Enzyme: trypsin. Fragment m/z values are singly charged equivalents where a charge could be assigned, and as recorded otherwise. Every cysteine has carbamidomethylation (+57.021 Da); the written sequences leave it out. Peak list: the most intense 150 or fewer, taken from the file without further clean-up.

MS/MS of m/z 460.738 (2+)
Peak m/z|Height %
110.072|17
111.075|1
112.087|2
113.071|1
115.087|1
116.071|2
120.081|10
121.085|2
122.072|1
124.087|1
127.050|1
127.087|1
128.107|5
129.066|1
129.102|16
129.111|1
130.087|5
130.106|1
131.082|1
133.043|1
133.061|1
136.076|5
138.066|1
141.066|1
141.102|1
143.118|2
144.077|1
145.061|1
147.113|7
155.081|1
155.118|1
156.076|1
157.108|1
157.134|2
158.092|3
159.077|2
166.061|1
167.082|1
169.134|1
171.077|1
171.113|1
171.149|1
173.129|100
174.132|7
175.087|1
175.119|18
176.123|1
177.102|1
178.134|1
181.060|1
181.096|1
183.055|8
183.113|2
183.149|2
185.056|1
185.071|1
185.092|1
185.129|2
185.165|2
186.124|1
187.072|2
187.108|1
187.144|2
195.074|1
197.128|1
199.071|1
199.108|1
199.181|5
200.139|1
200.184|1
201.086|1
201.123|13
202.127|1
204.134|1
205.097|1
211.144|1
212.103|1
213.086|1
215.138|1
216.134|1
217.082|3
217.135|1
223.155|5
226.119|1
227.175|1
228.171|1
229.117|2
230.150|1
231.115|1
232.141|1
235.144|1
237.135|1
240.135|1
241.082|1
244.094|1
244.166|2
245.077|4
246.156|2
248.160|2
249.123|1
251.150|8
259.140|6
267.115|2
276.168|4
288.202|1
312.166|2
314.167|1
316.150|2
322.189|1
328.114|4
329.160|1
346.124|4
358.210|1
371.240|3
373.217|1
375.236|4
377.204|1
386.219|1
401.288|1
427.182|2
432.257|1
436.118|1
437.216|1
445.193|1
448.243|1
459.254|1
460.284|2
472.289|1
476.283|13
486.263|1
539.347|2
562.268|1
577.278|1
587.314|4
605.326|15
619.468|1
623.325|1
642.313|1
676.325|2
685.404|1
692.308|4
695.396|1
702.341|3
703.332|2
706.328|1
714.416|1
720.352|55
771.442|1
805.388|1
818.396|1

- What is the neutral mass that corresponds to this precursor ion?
  By the relation M = (m/z − 1.00728) × 2, M is 919.461 Da.

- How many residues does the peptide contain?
  8 residues in total.

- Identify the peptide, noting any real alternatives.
  SIDETVTR (0.99)

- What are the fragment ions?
  Imm-R-17 112.09; y1-18 157.11; y1-17 158.09; a2 173.13; a2 13C 174.13; y1 175.12; y1 13C 176.12; b2-18 183.11; b2 201.12; b2 13C 202.13; internal-DE-28 217.08; internal-ID 229.12; internal-DE 245.08; y2-17 259.14; y2 276.17; b3 316.15; internal-DET-18 328.11; internal-DET 346.12; y3-17 358.21; y3 375.24; b4-18 427.18; b4 445.19; y4 476.28; y5-18 587.31; y5 605.33; y6-18 702.34; y6-17 703.33; y6 720.35

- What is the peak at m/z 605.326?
  That peak, m/z 605.326, is y5: the last 5 residues (ETVTR), charge 1+.

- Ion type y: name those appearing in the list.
  y1, y2, y3, y4, y5 and y6.

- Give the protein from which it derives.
  protein-histidine N-methyltransferase (LOC118268858, A0A9R0D431, Spodoptera frugiperda), residues 42 to 49.

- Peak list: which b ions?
  b2, b3 and b4.